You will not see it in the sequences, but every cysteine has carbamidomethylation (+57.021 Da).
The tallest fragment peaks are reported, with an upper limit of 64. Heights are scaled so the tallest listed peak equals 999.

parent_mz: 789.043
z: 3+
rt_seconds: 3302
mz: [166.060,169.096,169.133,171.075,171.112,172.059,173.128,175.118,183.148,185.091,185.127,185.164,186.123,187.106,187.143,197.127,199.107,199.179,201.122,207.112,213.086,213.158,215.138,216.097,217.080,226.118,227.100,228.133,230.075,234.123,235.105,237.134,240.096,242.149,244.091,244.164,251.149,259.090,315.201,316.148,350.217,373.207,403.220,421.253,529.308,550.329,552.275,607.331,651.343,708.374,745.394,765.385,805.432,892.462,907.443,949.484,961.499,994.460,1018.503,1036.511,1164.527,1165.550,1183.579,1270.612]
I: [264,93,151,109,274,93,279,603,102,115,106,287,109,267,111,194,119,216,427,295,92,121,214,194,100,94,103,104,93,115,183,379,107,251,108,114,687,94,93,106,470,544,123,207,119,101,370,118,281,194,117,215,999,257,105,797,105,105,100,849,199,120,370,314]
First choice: IHVSDVNNDTSFSGSPTWFVR
ID confidence: firm, 99%
PTMs: none
Formula: C105H153N29O34
Theoretical neutral mass: 2364.1135 Da
Intensity explained: 62%
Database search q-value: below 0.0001
Neutral mass: 2364.107 Da
Order not fixed by the main ion series: I1-H2, S4-D5, N8-D9, F19-V20
Assignments: int(VS-H2O) (169.096) | int(PT-CO) (171.112) | y1 (175.118) | int(SP) (185.091) | int(VS) (187.106) | int(PT) (199.107) | int(SF-CO) (207.112) | int(DT) (217.080) | int(ND) (230.075) | int(SF) (235.105) | int(HV) (237.134) | b2 (251.149) | b3 (350.217) | y6++ (403.220) | y3 (421.253) | b5 (552.275) | y4 (607.331) | b6 (651.343) | y5 (708.374) | b7 (765.385) | y6 (805.432) | y7 (892.462) | y8 (949.484) | b9 (994.460) | y9-H2O (1018.503) | y9 (1036.511) | b11-H2O (1164.527) | y10 (1183.579) | y11 (1270.612)

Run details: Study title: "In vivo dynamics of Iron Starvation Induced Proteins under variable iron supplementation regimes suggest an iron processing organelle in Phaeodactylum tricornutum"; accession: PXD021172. Derived from Phaeodactylum tricornutum. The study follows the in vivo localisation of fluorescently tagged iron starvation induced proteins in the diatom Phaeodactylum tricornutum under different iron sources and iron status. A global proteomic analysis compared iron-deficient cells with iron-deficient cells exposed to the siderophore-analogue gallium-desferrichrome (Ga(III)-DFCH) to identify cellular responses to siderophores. Recorded for this sample: material: cells. The sample was digested using trypsin. Instrument: Q Exactive Plus.